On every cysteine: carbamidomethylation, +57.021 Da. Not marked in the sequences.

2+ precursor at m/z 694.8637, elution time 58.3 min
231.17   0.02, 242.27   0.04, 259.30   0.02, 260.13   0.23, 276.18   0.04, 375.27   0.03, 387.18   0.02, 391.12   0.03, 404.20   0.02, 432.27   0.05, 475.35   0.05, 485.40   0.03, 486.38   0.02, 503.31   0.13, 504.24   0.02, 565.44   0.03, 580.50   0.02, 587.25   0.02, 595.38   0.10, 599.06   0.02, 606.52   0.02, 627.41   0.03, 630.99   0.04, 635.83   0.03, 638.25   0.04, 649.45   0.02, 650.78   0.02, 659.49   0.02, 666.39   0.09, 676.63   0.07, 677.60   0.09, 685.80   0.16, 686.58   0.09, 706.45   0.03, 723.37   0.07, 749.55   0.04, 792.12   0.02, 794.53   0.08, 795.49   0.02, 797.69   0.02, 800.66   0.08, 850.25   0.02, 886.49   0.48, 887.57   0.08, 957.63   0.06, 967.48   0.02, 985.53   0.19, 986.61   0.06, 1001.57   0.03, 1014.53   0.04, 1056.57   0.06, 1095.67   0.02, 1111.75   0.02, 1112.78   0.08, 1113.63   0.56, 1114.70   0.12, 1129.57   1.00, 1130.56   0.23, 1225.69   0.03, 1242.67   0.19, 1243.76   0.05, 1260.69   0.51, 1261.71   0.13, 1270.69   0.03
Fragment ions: 1129.57 (b10); 1113.63 (y10); 1260.69 (y11); 886.49 (y7); 1130.56 (b10 13C); 260.13 (y2); 1242.67 (b11); 985.53 (y8); 685.80 (parent-18^2); 1261.71 (y11 13C); 503.31 (b5); 1114.70 (y10 13C); 595.38 (y5); 666.39 (b6); 887.57 (y7 13C); 794.53 (b7); 723.37 (y6); 1056.57 (y9); 957.63 (b8); 432.27 (y4); 1243.76 (b11 13C); 475.35 (a5); 276.18 (b2); 242.27 (y2-18); 1014.53 (b9); 630.99 (y11^2); 706.45 (y6-17); 375.27 (y3); 1225.69 (b11-17); 485.40 (b5-18); 387.18 (b4-17); 404.20 (b4); 795.49 (b7 13C); 259.30 (b2-17); 504.24 (b5 13C); 649.45 (b6-17); 967.48 (y8-18); 1095.67 (y10-18)
Peptide candidates:
1. KFGAVYQYGDIK - 99%
Elemental formula: C66H97N15O18; Theoretical neutral mass: 1387.7136 Da; Mass error: -0.5 ppm; Intensity explained: 84%; Bond coverage: 11 of 11; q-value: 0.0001; Protein's organism: Staphylococcus aureus; Measured neutral mass: 1387.713 Da

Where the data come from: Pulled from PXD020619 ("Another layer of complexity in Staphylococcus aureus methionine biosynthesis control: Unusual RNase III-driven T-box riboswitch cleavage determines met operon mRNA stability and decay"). The sample was obtained from Staphylococcus aureus subsp. aureus str. Newman. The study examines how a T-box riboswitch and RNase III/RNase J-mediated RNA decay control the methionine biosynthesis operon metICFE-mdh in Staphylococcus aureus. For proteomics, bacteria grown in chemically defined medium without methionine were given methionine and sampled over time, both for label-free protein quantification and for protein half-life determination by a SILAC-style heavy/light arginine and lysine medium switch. Peptides were generated by digestion with trypsin. Fragmented by CID. Fragment tolerance: 0.5 m/z.